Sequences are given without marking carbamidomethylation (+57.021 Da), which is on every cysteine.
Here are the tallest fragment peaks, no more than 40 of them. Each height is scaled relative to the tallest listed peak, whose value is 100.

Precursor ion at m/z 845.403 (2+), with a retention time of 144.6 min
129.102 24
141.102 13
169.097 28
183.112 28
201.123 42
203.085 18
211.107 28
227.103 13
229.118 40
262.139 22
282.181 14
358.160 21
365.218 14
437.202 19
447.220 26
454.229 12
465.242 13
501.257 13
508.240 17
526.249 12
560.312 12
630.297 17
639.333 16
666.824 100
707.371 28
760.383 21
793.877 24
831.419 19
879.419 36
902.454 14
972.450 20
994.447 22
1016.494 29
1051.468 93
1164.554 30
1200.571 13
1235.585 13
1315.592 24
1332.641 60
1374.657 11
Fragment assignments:
760.383,y8
831.419,y9
902.454,y10
203.085,b2
129.102,y1-H2O
Peptide call: MAIDEIN[Deamidated]AAGGVEVDGK (confidence 25%)
Neutral mass: 1688.791 Da

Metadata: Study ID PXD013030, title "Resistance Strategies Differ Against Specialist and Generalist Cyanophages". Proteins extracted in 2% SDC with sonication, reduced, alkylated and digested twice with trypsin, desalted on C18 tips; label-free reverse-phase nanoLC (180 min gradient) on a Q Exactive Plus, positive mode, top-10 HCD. Sample conditions: organism: Synechococcus; treatment: cyanophage infection. The digest was prepared with trypsin. Precursor fragmentation: HCD.